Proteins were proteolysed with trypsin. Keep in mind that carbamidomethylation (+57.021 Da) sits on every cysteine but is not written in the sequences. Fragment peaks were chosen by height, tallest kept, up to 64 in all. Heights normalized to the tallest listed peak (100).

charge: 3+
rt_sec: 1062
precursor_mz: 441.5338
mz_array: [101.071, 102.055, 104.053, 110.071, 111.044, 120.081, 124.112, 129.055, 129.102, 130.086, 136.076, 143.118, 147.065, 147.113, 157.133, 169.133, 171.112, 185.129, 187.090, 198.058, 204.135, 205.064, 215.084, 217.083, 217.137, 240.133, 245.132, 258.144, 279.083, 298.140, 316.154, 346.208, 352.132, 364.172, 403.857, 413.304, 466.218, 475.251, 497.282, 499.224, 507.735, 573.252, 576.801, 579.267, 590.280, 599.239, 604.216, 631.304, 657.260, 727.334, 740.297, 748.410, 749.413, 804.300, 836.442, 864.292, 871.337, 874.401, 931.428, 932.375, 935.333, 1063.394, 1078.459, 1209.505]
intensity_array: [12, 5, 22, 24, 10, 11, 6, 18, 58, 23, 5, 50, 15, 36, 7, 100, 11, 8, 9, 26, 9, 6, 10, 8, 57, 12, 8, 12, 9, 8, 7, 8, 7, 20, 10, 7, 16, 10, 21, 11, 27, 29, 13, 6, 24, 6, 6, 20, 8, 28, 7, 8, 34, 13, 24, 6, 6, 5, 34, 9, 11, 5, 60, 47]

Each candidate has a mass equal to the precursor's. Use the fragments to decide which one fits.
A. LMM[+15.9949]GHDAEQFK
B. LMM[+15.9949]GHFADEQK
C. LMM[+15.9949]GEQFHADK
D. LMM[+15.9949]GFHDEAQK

Choice D, LMM[+15.9949]GFHDEAQK.

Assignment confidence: 98%
Interpreted peaks: 101.07 -> Imm-Q | 102.06 -> Imm-E | 104.05 -> Imm-M | 110.07 -> Imm-H | 120.08 -> Imm-F | 129.10 -> y1-H2O | 130.09 -> y1-NH3 | 147.11 -> y1 | 205.06 -> internal-M[+15.9949]G | 217.14 -> a2 | 245.13 -> b2 | 258.14 -> y2-NH3 | 279.08 -> internal-MM[+15.9949] | 346.21 -> y3 | 352.13 -> internal-M[+15.9949]GF | 364.17 -> y6^2 | 466.22 -> y8^2 | 475.25 -> y4 | 573.25 -> y5-NH3 | 590.28 -> y5 | 727.33 -> y6 | 874.40 -> y7 | 931.43 -> y8 | 1078.46 -> y9 | 1209.51 -> y10